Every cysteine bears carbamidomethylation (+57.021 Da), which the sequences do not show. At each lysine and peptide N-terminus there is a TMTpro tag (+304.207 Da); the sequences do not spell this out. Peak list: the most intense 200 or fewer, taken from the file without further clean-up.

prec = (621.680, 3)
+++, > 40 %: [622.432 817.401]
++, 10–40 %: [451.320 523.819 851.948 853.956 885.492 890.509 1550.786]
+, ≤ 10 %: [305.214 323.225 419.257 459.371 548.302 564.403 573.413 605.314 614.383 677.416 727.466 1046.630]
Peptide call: NEGPDYRLYK [99%]
Modified residues: only the fixed ones | Molecular formula: C72[13C]14H133N17[15N]4O24 | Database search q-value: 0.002 | From protein: Pleckstrin homology domain-containing family A member 5 (PLEKHA5, Q9HAU0) | Taxon: Homo sapiens
Assignments:
| m/z | ion |
|---|---|
| 305.214 | cleaved tag |
| 419.257 | b1 |
| 451.320 | y1 |
| 523.819 | y5 2+ |
| 548.302 | b2 |
| 614.383 | y2 |
| 727.466 | y3 |
| 817.401 | b5 |
| 1046.630 | y5 |

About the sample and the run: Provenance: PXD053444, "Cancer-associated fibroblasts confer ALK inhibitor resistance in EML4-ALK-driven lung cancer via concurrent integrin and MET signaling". Material from Homo sapiens was analysed. Conditions of this sample: run type: fraction series; extract: whole proteome (no phospho-enrichment); tmt channels: vehicle (DMSO) or ALK inhibitor (AL1), monoculture or coculture with fibroblasts, 4 replicates each; fraction: 14. The digest was prepared with trypsin. Instrument used: Q Exactive.